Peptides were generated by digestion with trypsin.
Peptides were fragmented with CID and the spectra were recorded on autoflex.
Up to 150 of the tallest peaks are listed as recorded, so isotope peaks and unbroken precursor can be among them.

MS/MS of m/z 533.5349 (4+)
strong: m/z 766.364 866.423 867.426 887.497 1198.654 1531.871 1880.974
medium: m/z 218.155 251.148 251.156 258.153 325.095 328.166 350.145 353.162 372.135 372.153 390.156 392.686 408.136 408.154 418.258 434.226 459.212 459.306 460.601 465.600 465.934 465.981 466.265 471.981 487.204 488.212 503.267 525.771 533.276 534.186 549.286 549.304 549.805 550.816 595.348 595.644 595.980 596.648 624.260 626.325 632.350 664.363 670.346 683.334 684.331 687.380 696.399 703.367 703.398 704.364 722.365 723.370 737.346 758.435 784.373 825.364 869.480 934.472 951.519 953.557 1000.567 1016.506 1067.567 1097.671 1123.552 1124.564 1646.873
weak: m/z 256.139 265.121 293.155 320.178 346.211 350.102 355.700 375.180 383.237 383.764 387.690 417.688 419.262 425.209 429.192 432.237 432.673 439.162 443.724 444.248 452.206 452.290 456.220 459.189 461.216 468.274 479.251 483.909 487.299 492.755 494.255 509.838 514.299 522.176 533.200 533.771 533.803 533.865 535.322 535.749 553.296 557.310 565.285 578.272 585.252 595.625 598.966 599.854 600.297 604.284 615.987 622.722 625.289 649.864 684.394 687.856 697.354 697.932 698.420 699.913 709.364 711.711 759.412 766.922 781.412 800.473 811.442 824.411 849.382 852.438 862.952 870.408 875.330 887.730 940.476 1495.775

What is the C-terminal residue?
K, that is, lysine.

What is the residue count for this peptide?
It contains 19 residues.

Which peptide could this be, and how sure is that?
IHPHDHPVTPLEKPDLSAK, probability 99%

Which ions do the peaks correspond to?
b2 251.15, PHD internal 350.15, y4 418.26, y8++ 444.25, y13+++ 465.60, y13+++ 13C 465.93, y13+++ 13C2 466.27, HPHD internal 487.20, y10++ 549.30, y10++ 13C 549.81, b5 600.30, b6 737.35, y7 758.44, y8-H2O 869.48, y8 887.50, y9 1000.57, b9-H2O 1016.51, y11 1198.65, y14 1531.87, y15 1646.87, y17 1880.97

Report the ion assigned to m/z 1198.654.
At m/z 1198.654 the ion is y11, which denotes the last 11 residues (TPLEKPDLSAK), charge 1+.

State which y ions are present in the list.
y4, y7, y8, y9, y10, y11, y13, y14, y15 and y17.